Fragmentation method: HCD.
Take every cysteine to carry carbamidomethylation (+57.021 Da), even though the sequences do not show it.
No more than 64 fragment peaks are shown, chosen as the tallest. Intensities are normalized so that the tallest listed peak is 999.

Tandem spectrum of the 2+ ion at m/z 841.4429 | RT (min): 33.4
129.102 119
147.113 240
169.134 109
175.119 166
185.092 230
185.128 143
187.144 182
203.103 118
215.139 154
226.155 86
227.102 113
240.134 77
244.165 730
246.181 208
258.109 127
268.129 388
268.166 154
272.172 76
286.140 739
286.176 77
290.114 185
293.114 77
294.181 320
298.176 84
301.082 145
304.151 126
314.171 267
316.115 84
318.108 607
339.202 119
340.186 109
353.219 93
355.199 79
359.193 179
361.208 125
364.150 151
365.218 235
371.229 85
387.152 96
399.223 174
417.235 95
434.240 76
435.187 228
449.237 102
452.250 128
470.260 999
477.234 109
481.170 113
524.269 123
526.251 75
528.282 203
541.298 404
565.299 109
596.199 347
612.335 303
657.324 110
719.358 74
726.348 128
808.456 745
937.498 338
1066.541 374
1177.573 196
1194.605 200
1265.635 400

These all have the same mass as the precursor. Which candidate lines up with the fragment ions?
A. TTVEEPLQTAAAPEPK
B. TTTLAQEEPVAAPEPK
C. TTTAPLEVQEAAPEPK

The answer is TTTLAQEEPVAAPEPK, option B. In terms of matched b and y ions, the counts are 6 for A, 13 for B and 7 for C.

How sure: 90%
Peak assignments:
129.102,y(1)-H2O
147.113,y(1)
185.092,b(2)-H2O
185.128,LA internal
187.144,TL-CO internal
203.103,b(2)
215.139,TL internal
226.155,y(2)-H2O
227.102,EP internal
240.134,AAP internal
244.165,y(2)
258.109,QE internal
268.166,PVA internal
286.140,b(3)-H2O
286.176,TLA internal
304.151,b(3)
339.202,PVAA internal
355.199,y(3)-H2O
387.152,QEE internal
399.223,b(4)-H2O
417.235,b(4)
452.250,y(4)-H2O
470.260,y(4)
524.269,y(5)-NH3
541.298,y(5)
565.299,PVAAPE internal
612.335,y(6)
808.456,y(8)
937.498,y(9)
1066.541,y(10)
1177.573,y(11)-NH3
1194.605,y(11)
1265.635,y(12)